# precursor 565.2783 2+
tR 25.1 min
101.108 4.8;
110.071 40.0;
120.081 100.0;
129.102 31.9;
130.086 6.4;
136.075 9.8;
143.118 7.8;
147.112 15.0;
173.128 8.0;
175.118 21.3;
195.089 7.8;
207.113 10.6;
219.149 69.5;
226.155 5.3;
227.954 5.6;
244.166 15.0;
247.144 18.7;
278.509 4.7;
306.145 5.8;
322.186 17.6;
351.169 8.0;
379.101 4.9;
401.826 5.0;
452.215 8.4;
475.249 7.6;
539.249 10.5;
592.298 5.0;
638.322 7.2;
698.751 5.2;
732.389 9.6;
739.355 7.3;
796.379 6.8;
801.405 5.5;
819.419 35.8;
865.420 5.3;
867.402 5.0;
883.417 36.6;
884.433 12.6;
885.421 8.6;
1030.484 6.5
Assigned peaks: 120.081 [Imm-F] | 219.149 [a2] | 883.417 [y9] | 819.419 [y9-CH4SO] | 129.102 [y1-H2O] | 247.144 [b2] | 147.112 [y1] | 539.249 [y5] | 732.389 [y8-CH4SO] | 452.215 [y4] | 351.169 [y3] | 475.249 [y5-CH4SO] | 739.355 [y7] | 638.322 [y6] | 796.379 [y8] | 1030.484 [y10] | 130.086 [y1-NH3] | 865.420 [y9-H2O] | 101.108 [Imm-K]
Best candidate: VFSGTVSTGM(+15.99)K - high, 90%
Mods: oxidation on M10; Theoretical neutral mass: 1128.5485 Da; Share of listed intensity explained: 65%; Cleavages seen: 9 of 10; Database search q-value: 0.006; Neutral mass: 1128.542 Da; Stretches of unproven order: G9-M10

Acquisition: The study compares how cells of the sponge Halichondria panicea respond to a native Vibrio isolate (Hal 281, from the sponge) and a foreign Vibrio isolate (NJ 1, from Nematostella vectensis). Whole sponges were incubated with either isolate or without added bacteria (seawater control) for 30 or 60 min, with 4 individuals per group. Dissociated sponge cell fractions were then analysed by label-free proteomics. The sample: organism: Halichondria panicea; material: dissociated sponge cells. Enzyme: trypsin. Spectra were recorded on Q Exactive Plus using HCD fragmentation.